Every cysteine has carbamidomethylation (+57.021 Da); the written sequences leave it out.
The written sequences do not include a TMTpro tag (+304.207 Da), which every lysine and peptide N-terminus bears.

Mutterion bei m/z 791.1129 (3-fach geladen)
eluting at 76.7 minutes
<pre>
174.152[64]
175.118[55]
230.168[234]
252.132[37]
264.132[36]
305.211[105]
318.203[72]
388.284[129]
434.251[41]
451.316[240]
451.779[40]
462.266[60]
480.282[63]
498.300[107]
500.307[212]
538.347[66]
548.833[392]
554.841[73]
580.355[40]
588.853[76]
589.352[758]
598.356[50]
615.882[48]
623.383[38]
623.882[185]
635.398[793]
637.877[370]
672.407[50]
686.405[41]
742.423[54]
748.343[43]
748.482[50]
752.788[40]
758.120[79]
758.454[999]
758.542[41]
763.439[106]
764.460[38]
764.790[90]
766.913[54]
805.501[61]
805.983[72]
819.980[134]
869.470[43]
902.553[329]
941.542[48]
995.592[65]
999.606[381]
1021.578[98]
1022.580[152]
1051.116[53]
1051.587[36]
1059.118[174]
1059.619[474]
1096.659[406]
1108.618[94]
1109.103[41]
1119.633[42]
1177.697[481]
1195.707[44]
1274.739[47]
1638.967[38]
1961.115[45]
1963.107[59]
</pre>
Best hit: EKELS(ph)PPPGLPSK
Confidence: near certain
Not ruled out: none close
Modifications: phosphorylation on S5 | Monoisotopic mass: 2370.3381 Da | Precursor mass error: -9.0 ppm | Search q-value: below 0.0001 | Protein match: Kinesin-like protein KIF21A (KIF21A, Q7Z4S6) | Protein positions: 1208-1220 | Protein's organism: Homo sapiens | Observed mass: 2370.317 Da | Residues whose order the peaks leave open: K2-E3
Fragment matches:
252.13 → int PPG
305.21 → whole tag
318.20 → y3^2
434.25 → b1
451.32 → y1
451.78 → y6^2
462.27 → int PPPGL
498.30 → b3^2
500.31 → y7^2
538.35 → y2
548.83 → y8^2
554.84 → b4^2
589.35 → b5-H3PO4^2
635.40 → y3
637.88 → b6-H3PO4^2
686.41 → b7-H3PO4^2
748.48 → y4
758.45 → precursor-H3PO4^3
763.44 → b9-H3PO4^2
805.50 → y5
819.98 → b10-H3PO4^2
902.55 → y6
995.59 → b3
999.61 → y7
1096.66 → y8
1177.70 → b5-H3PO4
1274.74 → b6-H3PO4
1638.97 → b10-H3PO4

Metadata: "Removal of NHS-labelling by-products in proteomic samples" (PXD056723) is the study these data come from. Species in the dataset: Homo sapiens and Bos taurus. Conditions of this sample: strain: Expi293; material: cell line tryptic peptides; treatment: pooled quench conditions; extract: phosphopeptide enriched (Zr IMAC); pooled channels: Tris, hydroxylamine, methylamine quench. The sample was digested using trypsin. Instrument: Orbitrap Ascend; fragmentation: HCD.